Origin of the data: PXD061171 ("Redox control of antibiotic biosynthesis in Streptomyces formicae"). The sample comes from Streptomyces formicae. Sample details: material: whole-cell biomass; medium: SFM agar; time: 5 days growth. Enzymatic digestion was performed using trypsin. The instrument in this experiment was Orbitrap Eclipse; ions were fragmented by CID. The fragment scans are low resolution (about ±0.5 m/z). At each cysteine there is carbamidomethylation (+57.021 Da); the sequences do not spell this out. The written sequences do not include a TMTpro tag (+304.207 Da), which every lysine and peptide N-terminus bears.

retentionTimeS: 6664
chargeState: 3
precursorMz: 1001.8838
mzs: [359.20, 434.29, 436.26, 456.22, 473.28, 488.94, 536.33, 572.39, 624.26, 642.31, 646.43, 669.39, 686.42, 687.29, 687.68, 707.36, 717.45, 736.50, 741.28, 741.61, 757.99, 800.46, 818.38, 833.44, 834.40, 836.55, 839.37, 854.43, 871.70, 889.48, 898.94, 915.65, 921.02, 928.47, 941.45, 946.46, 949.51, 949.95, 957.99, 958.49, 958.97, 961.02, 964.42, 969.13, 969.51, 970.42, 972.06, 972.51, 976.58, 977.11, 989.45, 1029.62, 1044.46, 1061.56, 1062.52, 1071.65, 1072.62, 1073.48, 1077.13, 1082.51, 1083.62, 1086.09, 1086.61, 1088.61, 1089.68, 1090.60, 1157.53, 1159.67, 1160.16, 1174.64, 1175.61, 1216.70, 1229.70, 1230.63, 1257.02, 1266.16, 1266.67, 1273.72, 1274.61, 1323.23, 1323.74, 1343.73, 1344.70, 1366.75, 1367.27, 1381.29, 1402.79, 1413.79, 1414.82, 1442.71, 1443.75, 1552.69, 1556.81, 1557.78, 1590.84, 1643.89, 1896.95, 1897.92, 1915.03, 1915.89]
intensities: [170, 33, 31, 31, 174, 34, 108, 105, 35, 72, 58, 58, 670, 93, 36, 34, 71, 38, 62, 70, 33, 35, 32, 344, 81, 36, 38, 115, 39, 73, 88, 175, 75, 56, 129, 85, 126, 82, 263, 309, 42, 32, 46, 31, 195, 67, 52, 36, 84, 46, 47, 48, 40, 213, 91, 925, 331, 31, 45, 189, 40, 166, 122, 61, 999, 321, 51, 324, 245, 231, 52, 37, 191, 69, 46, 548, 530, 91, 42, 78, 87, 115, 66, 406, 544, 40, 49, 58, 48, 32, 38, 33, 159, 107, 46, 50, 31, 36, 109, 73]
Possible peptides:
1. EVLATASIPGGITSEVIDLFNVNSPR	firm, 99%
Modified residues: only the fixed ones
Elemental formula: C127[13C]7H220N32[15N]2O43
Error: +1.6 ppm
Protein: asparaginase (KY5_1004c, A0A291Q339)
Position in protein: 40-65
Measured neutral mass: 3002.630 Da
Assigned peaks: y3 359.20, b1 434.29, y4-NH3 456.22, y4 473.28, y5 572.39, b3 646.43, y6-NH3 669.39, y6 686.42, y6 M+1 687.29, b4 717.45, b13++ 757.99, b5-H2O 800.46, b5 818.38, y7 833.44, y7 M+1 834.40, b6 889.48, b16++ 915.65, y8-H2O 928.47, y8 946.46, y18++ 958.49, b17++ 972.06, b7 976.58, b18++ 1029.62, y9 1061.56, y9 M+1 1062.52, b8-H2O 1071.65, b8-H2O M+1 1072.62, b19-H2O++ 1077.13, b19++ 1086.09, b8 1089.68, b8 M+1 1090.60, b20++ 1159.67, y10 1174.64, y10 M+1 1175.61, b21++ 1216.70, b22++ 1266.16, y11 1273.72, y11 M+1 1274.61, b23++ 1323.23, b24++ 1366.75, y12 1402.79, b12 1413.79, b12 M+1 1414.82, y14 1590.84, y18-H2O 1896.95, y18-H2O M+1 1897.92, y18 1915.03, y18 M+1 1915.89